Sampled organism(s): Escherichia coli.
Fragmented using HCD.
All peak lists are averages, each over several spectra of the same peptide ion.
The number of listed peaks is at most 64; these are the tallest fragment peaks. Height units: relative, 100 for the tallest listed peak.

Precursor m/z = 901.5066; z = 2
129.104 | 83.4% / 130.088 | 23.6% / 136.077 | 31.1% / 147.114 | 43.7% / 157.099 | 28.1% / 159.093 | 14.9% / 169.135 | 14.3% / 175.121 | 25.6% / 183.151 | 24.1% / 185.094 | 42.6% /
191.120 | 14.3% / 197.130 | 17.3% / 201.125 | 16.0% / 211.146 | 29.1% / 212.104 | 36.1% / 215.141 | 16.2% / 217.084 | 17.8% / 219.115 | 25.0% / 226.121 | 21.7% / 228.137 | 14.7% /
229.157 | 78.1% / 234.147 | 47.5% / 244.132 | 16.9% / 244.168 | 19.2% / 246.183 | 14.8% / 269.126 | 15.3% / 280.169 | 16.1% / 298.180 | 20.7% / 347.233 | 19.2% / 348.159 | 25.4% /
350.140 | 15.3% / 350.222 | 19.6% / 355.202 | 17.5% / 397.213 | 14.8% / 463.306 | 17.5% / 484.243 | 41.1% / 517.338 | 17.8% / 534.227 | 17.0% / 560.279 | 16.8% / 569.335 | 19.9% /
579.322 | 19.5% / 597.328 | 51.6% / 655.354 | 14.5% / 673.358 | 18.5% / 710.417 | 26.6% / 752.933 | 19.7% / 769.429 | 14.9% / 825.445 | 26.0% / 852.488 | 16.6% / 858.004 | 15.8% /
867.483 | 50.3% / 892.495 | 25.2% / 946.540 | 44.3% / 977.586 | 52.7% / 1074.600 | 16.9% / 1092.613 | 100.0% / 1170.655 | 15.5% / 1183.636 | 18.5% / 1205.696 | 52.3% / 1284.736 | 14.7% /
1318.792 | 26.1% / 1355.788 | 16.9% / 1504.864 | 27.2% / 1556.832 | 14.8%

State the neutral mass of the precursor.
Taking the proton mass 1.00728 off the m/z and then multiplying by 2 gives 1800.999 Da.

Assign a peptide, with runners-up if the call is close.
SPIGELIN[Deamidated]NKFAGLISK
Confidence in the match: very high, 99%

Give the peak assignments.
ion	m/z
y1-H2O	129.10
y1-NH3	130.09
y1	147.11
a2	157.10
int(PI-CO)	183.15
b2	185.09
int(FA-CO)	191.12
int(IS)	201.13
int(PI)	211.15
int(FA)	219.12
y2	234.15
b3-H2O	280.17
b3	298.18
y3	347.23
b4	355.20
int(PIGE)	397.21
b5	484.24
y5	517.34
a6	569.34
b6-H2O	579.32
b6	597.33
b7	710.42
y14 2+	752.93
b8	825.45
y16 2+	858.00
precursor-H2O 2+	892.50
y9	977.59
y10-H2O	1074.60
y10	1092.61
y11	1205.70
y12	1318.79
y14	1504.86

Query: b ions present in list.
b2, b3, b4, b5, b6, b7 and b8.

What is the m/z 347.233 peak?
At m/z 347.233: y3, corresponding to the last 3 residues (ISK), charge 1+.

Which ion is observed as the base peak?
You are looking at y10 at m/z 1092.613, which corresponds to the last 10 residues (NNKFAGLISK), charge 1+.

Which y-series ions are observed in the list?
y1, y2, y3, y5, y9, y10, y11, y12, y14 and y16.